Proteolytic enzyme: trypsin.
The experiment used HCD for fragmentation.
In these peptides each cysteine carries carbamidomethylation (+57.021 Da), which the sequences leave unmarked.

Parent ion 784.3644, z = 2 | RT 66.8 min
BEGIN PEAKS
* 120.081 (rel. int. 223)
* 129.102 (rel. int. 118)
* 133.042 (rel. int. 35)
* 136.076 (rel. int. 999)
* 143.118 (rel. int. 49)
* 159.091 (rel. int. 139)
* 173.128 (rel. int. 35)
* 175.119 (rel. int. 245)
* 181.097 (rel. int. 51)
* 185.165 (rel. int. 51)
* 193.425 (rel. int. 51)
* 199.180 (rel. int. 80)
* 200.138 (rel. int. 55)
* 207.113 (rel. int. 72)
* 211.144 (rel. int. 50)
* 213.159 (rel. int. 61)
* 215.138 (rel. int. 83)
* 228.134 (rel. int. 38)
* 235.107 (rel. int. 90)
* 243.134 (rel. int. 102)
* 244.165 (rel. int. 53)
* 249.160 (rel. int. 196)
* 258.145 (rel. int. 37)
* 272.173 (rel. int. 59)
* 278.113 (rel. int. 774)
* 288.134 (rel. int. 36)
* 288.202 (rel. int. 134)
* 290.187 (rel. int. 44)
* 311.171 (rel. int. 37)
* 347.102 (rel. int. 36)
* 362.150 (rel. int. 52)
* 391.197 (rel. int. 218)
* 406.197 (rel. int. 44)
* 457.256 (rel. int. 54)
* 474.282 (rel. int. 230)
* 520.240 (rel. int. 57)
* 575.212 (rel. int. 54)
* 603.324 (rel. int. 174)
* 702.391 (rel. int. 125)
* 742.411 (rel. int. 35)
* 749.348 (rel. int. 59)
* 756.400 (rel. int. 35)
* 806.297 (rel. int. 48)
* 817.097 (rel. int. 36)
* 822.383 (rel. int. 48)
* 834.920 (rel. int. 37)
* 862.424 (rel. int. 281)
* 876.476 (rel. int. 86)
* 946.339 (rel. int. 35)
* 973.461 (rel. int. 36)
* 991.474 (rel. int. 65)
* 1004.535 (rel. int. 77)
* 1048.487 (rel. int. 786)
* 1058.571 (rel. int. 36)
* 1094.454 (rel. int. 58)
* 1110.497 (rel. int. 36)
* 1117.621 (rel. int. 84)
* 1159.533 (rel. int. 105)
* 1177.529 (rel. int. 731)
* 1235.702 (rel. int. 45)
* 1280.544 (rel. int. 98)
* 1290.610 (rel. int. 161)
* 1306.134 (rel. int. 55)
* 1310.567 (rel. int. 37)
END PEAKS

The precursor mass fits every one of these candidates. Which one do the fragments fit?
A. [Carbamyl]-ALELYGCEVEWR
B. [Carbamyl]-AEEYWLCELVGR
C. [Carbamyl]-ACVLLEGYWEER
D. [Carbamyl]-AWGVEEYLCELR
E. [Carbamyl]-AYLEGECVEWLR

Option E, [Carbamyl]-AYLEGECVEWLR. b and y ions matched in the spectrum: 2 for A, 1 for B, 1 for C, 3 for D and 14 for E.

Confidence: confident
Fragment matches: 175.12: y1; 288.20: y2; 474.28: y3; 603.32: y4; 702.39: y5; 862.42: y6; 991.47: y7; 1048.49: y8; 1177.53: y9; 1290.61: y10; 278.11: b2; 391.20: b3; 520.24: b4; 1094.45: b9; 457.26: y3-NH3; 973.46: y7-H2O; 215.14: int LE-CO; 243.13: int LE; 347.10: int GEC; 406.20: int YLE; 133.04: imm(C(cam)); 136.08: imm(Y); 159.09: imm(W)